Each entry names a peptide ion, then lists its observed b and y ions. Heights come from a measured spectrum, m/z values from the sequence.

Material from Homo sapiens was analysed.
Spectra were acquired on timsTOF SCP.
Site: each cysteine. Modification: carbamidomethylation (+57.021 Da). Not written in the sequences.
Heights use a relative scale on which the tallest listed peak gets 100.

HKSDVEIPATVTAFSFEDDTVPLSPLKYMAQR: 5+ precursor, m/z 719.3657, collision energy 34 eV
	{405.211, 100} <b7^2>
	{453.738, 48} <b8^2>
	{539.780, 51} <b10^2>
	{567.289, 47} <b5>
	{589.314, 45} <b11^2>
	{603.837, 65} <y10^2>
	{652.363, 42} <y11^2>
	{696.331, 43} <b6>
	{796.413, 17} <y6>
	{809.415, 34} <b7>
	{906.468, 18} <b8>
	{1006.550, 29} <y8>

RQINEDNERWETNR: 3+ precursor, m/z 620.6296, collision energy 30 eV
	{285.167, 27} <b2>
	{378.685, 80} <b6^2>
	{390.210, 48} <y3>
	{398.251, 89} <b3>
	{431.220, 100} <y6^2>
	{512.294, 85} <b4>
	{519.252, 55} <y4>
	{552.763, 79} <y8^2>
	{578.279, 90} <b9^2>
	{641.337, 91} <b5>
	{705.331, 74} <y5>
	{735.840, 79} <b11^2>
	{756.363, 54} <b6>
	{788.361, 99} <y12^2>
	{843.385, 11} <b13^2>
	{852.390, 50} <y13^2>

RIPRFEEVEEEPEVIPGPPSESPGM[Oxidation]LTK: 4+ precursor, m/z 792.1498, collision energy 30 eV
	{361.245, 3} <y3>
	{578.809, 15} <b9^2>
	{580.287, 20} <y11^2>
	{608.798, 21} <y12^2>
	{643.330, 18} <b10^2>
	{657.324, 100} <y13^2>
	{662.354, 9} <y6>
	{707.852, 5} <b11^2>
	{713.866, 24} <y14^2>
	{749.386, 14} <y7>
	{756.378, 14} <b12^2>
	{820.899, 17} <b13^2>
	{870.434, 29} <b14^2>
	{876.448, 21} <y17^2>
	{878.429, 2} <y8>
	{926.976, 28} <b15^2>
	{928.500, 12} <b7>
	{1004.013, 11} <b17^2>
	{1062.514, 6} <y10>
	{1159.566, 4} <y11>
	{1216.588, 2} <y12>

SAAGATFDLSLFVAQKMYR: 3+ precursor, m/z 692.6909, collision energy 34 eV
	{230.114, 35} <b3>
	{287.135, 58} <b4>
	{338.182, 56} <y2>
	{358.172, 44} <b5>
	{398.710, 61} <y6^2>
	{459.220, 38} <b6>
	{469.223, 15} <y3>
	{521.779, 60} <y8^2>
	{597.318, 68} <y4>
	{606.288, 8} <b7>
	{621.837, 100} <y10^2>
	{678.379, 44} <y11^2>
	{721.315, 37} <b8>
	{725.376, 47} <y5>
	{735.892, 56} <y12^2>
	{796.413, 41} <y6>
	{804.425, 44} <b16^2>
	{809.427, 51} <y13^2>
	{834.399, 48} <b9>
	{859.950, 38} <y14^2>
	{895.469, 22} <y15^2>
	{895.482, 41} <y7>
	{923.980, 38} <y16^2>
	{951.477, 45} <b18^2>
	{959.498, 23} <y17^2>
	{1042.550, 37} <y8>
	{1242.666, 19} <y10>

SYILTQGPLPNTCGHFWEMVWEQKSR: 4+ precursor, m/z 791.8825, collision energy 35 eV
	{251.103, 100} <b2>
	{262.151, 17} <y2>
	{364.187, 49} <b3>
	{390.246, 30} <y3>
	{417.217, 31} <y6^2>
	{466.751, 30} <y7^2>
	{477.271, 25} <b4>
	{518.305, 5} <y4>
	{532.271, 52} <y8^2>
	{578.318, 11} <b5>
	{647.347, 11} <y5>
	{689.832, 30} <y10^2>
	{706.377, 4} <b6>
	{763.398, 33} <b7>
	{820.398, 35} <b15^2>
	{833.426, 28} <y6>
	{893.933, 29} <b16^2>
	{940.422, 23} <y14^2>
	{990.946, 36} <y15^2>
	{1063.535, 15} <y8>
	{1096.494, 10} <y17^2>
	{1166.548, 17} <b20^2>
	{1192.578, 9} <y9>

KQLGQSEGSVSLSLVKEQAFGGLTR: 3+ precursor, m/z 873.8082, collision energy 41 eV
	{276.167, 93} <y2>
	{386.203, 73} <b7^2>
	{427.266, 53} <b4>
	{446.272, 99} <y4>
	{503.294, 26} <y5>
	{551.280, 100} <b11^2>
	{553.801, 90} <y10^2>
	{650.362, 40} <y6>
	{651.338, 26} <b13^2>
	{703.394, 71} <y13^2>
	{707.880, 47} <b14^2>
	{721.399, 24} <y7>
	{771.400, 39} <b7>
	{803.452, 74} <y15^2>
	{821.462, 85} <b16^2>
	{849.458, 21} <y8>
	{925.013, 33} <y18^2>
	{978.500, 10} <y9>
	{1014.521, 53} <b10>
	{1101.553, 84} <b11>
	{1106.595, 54} <y10>